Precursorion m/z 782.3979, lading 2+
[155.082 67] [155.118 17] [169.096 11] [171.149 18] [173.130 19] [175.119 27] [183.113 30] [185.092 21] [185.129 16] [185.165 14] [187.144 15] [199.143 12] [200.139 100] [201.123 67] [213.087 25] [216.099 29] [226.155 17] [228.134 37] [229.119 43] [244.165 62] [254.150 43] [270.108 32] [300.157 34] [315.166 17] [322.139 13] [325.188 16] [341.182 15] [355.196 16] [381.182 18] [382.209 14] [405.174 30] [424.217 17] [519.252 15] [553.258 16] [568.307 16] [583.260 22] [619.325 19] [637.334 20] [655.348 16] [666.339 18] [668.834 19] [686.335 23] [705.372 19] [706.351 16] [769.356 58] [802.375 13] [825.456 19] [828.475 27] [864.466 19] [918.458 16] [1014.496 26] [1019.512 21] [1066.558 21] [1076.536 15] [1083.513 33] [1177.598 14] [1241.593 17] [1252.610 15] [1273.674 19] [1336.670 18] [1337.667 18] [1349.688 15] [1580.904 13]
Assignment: NLPGVTNVSVAMSM(+15.99)K
Estimated confidence: 0.95
Competing matches: NLPGVTNVSVAM(+15.99)SMK [0.05]
Molecular formula: C65H114N18O22S2 | Error: +1.0 ppm | Share of listed intensity explained: 30% | Bond coverage: 7 of 14 | From protein: Iron-sulfur cluster carrier protein (mrp, Q1LJN6) | Residues: 67-81 | Organism: Cupriavidus metallidurans | Precursor neutral mass: 1562.781 Da | Order taken from the database: N1-L2, T6-V8, S9-V10, A11-M12, S13-K15
Fragment assignments, assuming the first: a2 200.14; b2 228.13; int. PGV 254.15; int. VTN 315.17; b3 325.19; int. PGVT 355.20; y3 381.18; b4 382.21; int. PGVTNV 568.31; y5 583.26; y13^2+ 668.83; y7 769.36; b9-H2O 864.47; y10 1083.51; y13 1336.67; y13 isotope 1337.67

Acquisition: Organism: Cupriavidus metallidurans CH34. Digestion of the proteins employed trypsin. Tandem mass spectra were obtained on Orbitrap Exploris 480 by means of HCD fragmentation.